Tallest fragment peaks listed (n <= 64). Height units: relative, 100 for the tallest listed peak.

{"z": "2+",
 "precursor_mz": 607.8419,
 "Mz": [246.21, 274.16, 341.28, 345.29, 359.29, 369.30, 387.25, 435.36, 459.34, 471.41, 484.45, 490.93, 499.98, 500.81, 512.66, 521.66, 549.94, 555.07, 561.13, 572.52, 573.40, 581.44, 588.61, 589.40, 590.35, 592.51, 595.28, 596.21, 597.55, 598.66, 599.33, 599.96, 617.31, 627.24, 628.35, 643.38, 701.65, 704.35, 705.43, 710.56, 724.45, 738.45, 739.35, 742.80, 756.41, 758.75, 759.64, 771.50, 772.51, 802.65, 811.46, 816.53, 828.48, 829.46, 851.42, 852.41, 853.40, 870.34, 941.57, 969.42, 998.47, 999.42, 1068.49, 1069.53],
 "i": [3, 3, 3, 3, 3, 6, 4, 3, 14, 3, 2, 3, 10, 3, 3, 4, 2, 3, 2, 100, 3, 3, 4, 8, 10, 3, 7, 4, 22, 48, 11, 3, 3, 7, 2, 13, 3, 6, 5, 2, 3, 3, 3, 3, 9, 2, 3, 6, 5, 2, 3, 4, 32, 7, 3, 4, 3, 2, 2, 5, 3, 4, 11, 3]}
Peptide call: GDTIGQALNVVK, probability 99%
Monoisotopic mass: 1213.6667 Da
Explained intensity: 60%
Bond coverage: 8 of 11
Peak identities: 572.52 is y5, 598.66 is p-H2O(2+), 828.48 is y8, 459.34 is y4, 643.38 is y6 or b7, 1068.49 is b11, 756.41 is b8, 829.46 is y8 isotope, 771.50 is y7, 369.30 is b4-H2O, 969.42 is b10, 387.25 is b4, 852.41 is b9-H2O, 738.45 is b8-H2O, 345.29 is y3, 1069.53 is b11 isotope, 573.40 is y5 isotope, 811.46 is y8-NH3, 274.16 is b3, 359.29 is a4, 870.34 is b9

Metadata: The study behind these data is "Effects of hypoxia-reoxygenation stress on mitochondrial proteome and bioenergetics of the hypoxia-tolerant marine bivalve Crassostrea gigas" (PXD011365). Organism(s): Magallana gigas. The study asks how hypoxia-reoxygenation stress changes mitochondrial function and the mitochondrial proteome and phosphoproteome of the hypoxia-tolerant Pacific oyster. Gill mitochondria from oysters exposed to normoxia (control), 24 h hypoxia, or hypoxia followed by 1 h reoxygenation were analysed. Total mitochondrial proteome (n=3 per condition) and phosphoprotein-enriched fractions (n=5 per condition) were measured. Sample details: material: gill mitochondria; extract: phosphoprotein-enriched mitochondrial proteins. The digesting enzyme was trypsin. Low-resolution MS/MS; allow 0.5 m/z on fragment masses.